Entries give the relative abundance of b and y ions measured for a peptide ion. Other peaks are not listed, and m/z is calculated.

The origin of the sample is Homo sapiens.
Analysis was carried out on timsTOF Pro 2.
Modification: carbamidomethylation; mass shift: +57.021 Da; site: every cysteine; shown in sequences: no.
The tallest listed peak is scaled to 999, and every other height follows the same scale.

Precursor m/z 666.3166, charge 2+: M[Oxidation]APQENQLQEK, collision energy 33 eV
404.21 | 360 = y(3) / 517.30 | 613 = y(4)
573.23 | 999 = b(5) / 645.36 | 306 = y(5)
759.40 | 559 = y(6) / 888.44 | 493 = y(7)
1016.50 | 160 = y(8) / 1113.55 | 280 = y(9)

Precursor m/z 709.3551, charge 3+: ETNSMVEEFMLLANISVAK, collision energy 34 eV
404.25 | 306 = y(4) / 408.25 | 500 = y(8)++
464.79 | 918 = y(9)++ / 563.21 | 438 = b(5)
631.38 | 734 = y(6) / 662.28 | 336 = b(6)
702.41 | 999 = y(7) / 791.32 | 306 = b(7)
815.50 | 683 = y(8) / 891.46 | 347 = y(16)++
920.37 | 500 = b(8) / 928.58 | 102 = y(9)
948.48 | 336 = y(17)++ / 1067.44 | 286 = b(9)

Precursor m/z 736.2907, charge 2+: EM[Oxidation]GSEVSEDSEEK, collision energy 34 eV
492.23 | 999 = y(4) / 607.26 | 460 = y(5)
649.25 | 819 = b(6) / 736.28 | 480 = b(7)
736.30 | 859 = y(6) / 823.33 | 220 = y(7)
1138.47 | 959 = y(10)

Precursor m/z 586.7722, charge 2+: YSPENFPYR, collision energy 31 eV
251.10 | 134 = b(2) / 338.18 | 134 = y(2)
435.24 | 422 = y(3) / 477.20 | 144 = b(4)
582.30 | 711 = y(4) / 696.35 | 999 = y(5)
825.39 | 486 = y(6) / 922.44 | 801 = y(7)
1009.47 | 256 = y(8)

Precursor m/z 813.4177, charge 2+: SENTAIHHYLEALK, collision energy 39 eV
260.20 | 755 = y(2) / 331.12 | 560 = b(3)
331.23 | 999 = y(3) / 460.28 | 609 = y(4)
503.21 | 536 = b(5) / 573.36 | 634 = y(5)
616.29 | 999 = b(6) / 736.42 | 609 = y(6)
753.35 | 560 = b(7) / 890.41 | 560 = b(8)
1010.54 | 560 = y(8) / 1053.47 | 609 = b(9)
1123.63 | 609 = y(9) / 1194.66 | 536 = y(10)
1366.64 | 268 = b(12)

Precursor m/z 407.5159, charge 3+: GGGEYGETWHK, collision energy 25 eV
284.17 | 311 = y(2) / 286.15 | 505 = y(4)++
301.11 | 207 = b(4) / 350.67 | 225 = y(5)++
379.19 | 969 = y(6)++ / 460.72 | 713 = y(7)++
464.18 | 207 = b(5) / 470.25 | 530 = y(3)
525.24 | 244 = y(8)++ / 553.75 | 463 = y(9)++
571.30 | 530 = y(4) / 700.34 | 238 = y(5)
757.36 | 999 = y(6) / 920.43 | 299 = y(7)
1106.49 | 134 = y(9)

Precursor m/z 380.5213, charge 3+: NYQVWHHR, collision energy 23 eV
225.12 | 466 = y(3)++ / 278.11 | 160 = b(2)
312.18 | 706 = y(2) / 318.16 | 786 = y(4)++
367.70 | 906 = y(5)++ / 414.69 | 599 = b(6)++
431.73 | 839 = y(6)++ / 449.24 | 999 = y(3)
513.26 | 533 = y(7)++ / 635.32 | 946 = y(4)
734.38 | 146 = y(5) / 862.44 | 306 = y(6)

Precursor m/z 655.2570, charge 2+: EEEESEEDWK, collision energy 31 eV
259.09 | 765 = b(2) / 333.19 | 950 = y(2)
388.14 | 567 = b(3) / 448.22 | 999 = y(3)
517.18 | 148 = b(4) / 577.26 | 863 = y(4)
604.21 | 530 = b(5) / 706.30 | 715 = y(5)
733.25 | 136 = b(6) / 793.34 | 839 = y(6)
922.38 | 950 = y(7) / 977.32 | 345 = b(8)
1051.42 | 247 = y(8) / 1180.46 | 382 = y(9)

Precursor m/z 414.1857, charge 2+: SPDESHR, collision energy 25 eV
300.12 | 133 = b(3) / 312.18 | 148 = y(2)
399.21 | 160 = y(3) / 429.16 | 156 = b(4)
528.25 | 464 = y(4) / 643.28 | 999 = y(5)
653.25 | 191 = b(6) / 740.33 | 176 = y(6)